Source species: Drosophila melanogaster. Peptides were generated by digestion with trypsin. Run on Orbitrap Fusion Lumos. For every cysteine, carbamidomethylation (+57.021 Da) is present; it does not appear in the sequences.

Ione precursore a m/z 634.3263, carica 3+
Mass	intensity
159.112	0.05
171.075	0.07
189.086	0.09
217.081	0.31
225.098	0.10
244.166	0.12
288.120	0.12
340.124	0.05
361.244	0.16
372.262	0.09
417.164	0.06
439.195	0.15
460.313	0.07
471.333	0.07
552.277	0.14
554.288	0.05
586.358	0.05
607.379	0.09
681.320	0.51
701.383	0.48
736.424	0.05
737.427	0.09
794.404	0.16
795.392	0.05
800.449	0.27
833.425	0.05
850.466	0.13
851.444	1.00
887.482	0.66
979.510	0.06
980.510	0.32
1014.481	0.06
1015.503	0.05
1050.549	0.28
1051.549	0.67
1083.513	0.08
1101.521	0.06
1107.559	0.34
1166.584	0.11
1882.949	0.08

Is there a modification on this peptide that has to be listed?
No, none.

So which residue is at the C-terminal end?
Residue: lysine (K).

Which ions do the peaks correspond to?
244.166 y2 +PK
372.262 y3 +K
471.333 y4 +V
586.358 y5 +D
701.383 y6 +D
800.449 y7 +V
887.482 y8 +S
1050.549 y9 +Y
1107.559 y10 +G
554.288 y10(2+)
225.098 b2 +SH
340.124 b3 +D
439.195 b4 +V
552.277 b5 +I
681.320 b6 +E
794.404 b7 +I
1014.481 b9 +GY
1101.521 b10 +S
833.425 b8-18
1083.513 b10-18
417.164 int(SVDD)

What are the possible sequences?
SHDVIEIGYSVDDVKPK (very high, 99%)

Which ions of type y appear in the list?
y2, y3, y4, y5, y6, y7, y8, y9 and y10.